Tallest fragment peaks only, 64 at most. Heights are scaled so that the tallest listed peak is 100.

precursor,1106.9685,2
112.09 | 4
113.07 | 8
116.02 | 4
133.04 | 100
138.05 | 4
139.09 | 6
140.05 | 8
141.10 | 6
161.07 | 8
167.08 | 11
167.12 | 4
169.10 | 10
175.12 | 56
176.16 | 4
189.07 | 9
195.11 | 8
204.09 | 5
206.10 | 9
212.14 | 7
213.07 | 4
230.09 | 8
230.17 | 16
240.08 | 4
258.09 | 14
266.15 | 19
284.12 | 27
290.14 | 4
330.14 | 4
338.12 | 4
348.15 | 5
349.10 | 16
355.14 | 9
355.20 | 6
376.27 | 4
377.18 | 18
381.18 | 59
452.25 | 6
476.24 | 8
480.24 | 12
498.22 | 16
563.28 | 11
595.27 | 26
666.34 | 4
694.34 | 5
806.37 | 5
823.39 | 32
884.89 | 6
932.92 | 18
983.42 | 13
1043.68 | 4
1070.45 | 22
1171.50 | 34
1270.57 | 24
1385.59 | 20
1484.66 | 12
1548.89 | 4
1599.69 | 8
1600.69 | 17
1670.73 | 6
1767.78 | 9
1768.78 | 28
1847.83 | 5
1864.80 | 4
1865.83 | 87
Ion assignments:
ion	m/z
y1	175.12
y2	290.14
y3	377.18
y4	476.24
y5	563.28
y7	823.39
y8	983.42
y9	1070.45
y10	1171.50
y11	1270.57
y12	1385.59
y13	1484.66
y14	1599.69
y15	1670.73
y16	1767.78
y17^2	932.92
b2	189.07
b3	349.10
y7-NH3	806.37
a2	161.07
int PPA	266.15
int PAD	284.12
int PYS-H2O	330.14
int PYS	348.15
int C[Carbamidomethyl]PP	355.14
int PPAD	381.18
int PPADV	480.24
int PADVD	498.22
int PPADVD	595.27
immonium R-NH3	112.09
immonium C(cam)	133.04
Assignment: GMC[Carbamidomethyl]PPADVDVTSC[Carbamidomethyl]PYSVSDR - near certain, 99%
Mods: carbamidomethylation on C3 and carbamidomethylation on C13
Calculated monoisotopic mass: 2211.9235 Da
Mass error: -0.5 ppm
Bond coverage: 17 of 19
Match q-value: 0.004

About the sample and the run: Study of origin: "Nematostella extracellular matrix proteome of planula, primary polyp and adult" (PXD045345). In terms of species, the sample is from Nematostella vectensis. Sample conditions: material: decellularized mesoglea (extracellular matrix). Cleaved with trypsin. Tandem mass spectra were obtained on Q Exactive.